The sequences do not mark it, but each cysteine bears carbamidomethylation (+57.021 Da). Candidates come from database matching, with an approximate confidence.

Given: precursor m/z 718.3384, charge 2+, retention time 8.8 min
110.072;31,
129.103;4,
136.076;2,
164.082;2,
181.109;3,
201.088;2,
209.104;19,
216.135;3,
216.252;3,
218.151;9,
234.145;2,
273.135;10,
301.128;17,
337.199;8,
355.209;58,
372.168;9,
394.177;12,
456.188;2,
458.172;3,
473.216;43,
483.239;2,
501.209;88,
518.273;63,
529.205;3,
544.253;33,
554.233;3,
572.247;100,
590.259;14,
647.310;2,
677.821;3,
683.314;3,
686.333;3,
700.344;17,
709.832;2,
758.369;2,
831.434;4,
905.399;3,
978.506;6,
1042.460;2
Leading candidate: DTSKVM[+15.9949]NHICSK
Certainty: 90%
Mods: oxidation on M6 | Chemical formula: C57H98N18O21S2 | Mass error: +1.9 ppm | Share of listed intensity explained: 12% | Backbone bonds with an ion: 4 of 11 | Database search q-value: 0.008 | Source protein: Afamin (AFM, P43652) | Position in protein: 280-291 | Species: Homo sapiens | Residues the ladder does not order: D1-V5, N7-I9, S11-K12
Fragment ions:
- imm H, 110.072
- y1-H2O, 129.103
- y2-H2O, 216.135
- y2, 234.145
- y3, 394.177
- precursor-CH4SO 2+, 686.333
- precursor-NH3 2+, 709.832
- y6, 758.369
- y7, 905.399
- b9-CH4SO, 978.506

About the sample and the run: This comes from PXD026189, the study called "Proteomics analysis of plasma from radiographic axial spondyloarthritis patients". The origin of the sample is Homo sapiens. The digest was prepared with trypsin. MS instrument: Q Exactive HF.